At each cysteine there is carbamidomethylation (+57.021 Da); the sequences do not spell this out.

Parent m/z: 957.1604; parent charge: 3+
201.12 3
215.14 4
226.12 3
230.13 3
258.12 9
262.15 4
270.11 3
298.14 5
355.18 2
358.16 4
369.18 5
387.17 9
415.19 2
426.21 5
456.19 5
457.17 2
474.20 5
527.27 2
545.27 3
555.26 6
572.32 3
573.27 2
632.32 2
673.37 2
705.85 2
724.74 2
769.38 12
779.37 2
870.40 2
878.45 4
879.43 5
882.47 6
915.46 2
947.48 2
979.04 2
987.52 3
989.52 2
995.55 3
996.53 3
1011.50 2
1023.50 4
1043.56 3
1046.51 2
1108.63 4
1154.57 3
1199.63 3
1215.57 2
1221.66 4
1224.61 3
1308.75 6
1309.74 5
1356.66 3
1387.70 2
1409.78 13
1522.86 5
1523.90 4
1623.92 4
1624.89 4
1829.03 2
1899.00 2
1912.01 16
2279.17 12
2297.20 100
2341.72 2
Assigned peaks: y_5 (632.32); y_6 +H (769.38); y_7 +L (882.47); y_8 +L (995.55); y_9 +I (1108.63); y_11 +SL (1308.75); y_12 +T (1409.78); y_13 +L (1522.86); y_14 +T (1623.92); y_21 (2297.20); b_2 +WA (258.12); b_3 +E (387.17); b_4 +S (474.20); b_5 +V (573.27); y_21-H2O (2279.17); b_4-H2O (456.19); b_5-H2O (555.26); a_2 (230.13); internal SL (201.12); internal TL (215.14); internal LED (358.16)
Best candidate: WAESVPDEGAGFTLTSLILLHQLEDK - very high
Molecular formula: C130H201N31O42; Protein: Nuclear pore complex protein Nup133 (nup133, F1QNV4); Protein positions: 557-582; Organism: Danio rerio; Measured neutral mass: 2868.459 Da; Residues whose order the peaks leave open: W1-A2, P6-F12, S16-L17, Q22-K26

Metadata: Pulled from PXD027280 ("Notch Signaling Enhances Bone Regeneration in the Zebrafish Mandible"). Sample from Danio rerio. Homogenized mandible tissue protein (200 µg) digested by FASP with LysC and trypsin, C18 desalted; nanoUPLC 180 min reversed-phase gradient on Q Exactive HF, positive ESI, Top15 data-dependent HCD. Proteins were digested with trypsin. Analysis was carried out on Q Exactive HF. Charge deconvolution was applied to those fragments whose charge was readable.